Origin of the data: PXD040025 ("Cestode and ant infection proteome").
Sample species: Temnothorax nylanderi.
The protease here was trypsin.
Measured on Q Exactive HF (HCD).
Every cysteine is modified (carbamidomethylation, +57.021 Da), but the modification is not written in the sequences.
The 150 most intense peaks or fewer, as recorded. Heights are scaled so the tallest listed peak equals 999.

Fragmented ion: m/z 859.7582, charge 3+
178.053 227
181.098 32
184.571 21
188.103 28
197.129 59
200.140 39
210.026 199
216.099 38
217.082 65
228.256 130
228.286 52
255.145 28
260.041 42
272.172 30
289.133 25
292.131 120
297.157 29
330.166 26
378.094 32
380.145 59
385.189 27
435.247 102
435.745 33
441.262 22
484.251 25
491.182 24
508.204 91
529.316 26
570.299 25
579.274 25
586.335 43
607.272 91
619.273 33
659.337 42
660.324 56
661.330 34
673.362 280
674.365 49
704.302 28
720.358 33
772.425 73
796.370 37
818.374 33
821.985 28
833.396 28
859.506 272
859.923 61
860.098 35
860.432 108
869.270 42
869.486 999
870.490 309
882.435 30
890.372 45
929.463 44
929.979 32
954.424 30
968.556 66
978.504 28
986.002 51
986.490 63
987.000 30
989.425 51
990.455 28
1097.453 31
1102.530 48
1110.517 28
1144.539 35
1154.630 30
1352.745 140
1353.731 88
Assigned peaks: 197.129 (VP internal) | 217.082 (b2) | 255.145 (y2-NH3) | 272.172 (y2) | 289.133 (CK internal) | 292.131 (YQ internal) | 378.094 (CGC internal) | 380.145 (b3) | 385.189 (PTW internal) | 435.247 (y9 2+) | 435.745 (y9 2+ isotope) | 491.182 (b4-NH3) | 508.204 (b4) | 529.316 (y5) | 579.274 (a5) | 586.335 (y6) | 607.272 (b5) | 673.362 (y7) | 674.365 (y7 isotope) | 720.358 (b6) | 772.425 (y8) | 869.486 (y9) | 870.490 (y9 isotope) | 929.463 (y17 2+) | 968.556 (y10) | 986.002 (y18 2+) | 1097.453 (b9) | 1144.539 (b21-H2O 2+) | 1154.630 (y11) | 1352.745 (y13)
Top candidate: TDYQVLCGCKPTWVPVSGGSIPR, 99%
Elemental formula: C113H177N31O34S2; Calculated monoisotopic mass: 2576.2516 Da; Intensity explained: 57%; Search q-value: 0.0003; Residues whose order the peaks leave open: T1-D2, C7-C9, P11-T12, G19-I21, P22-R23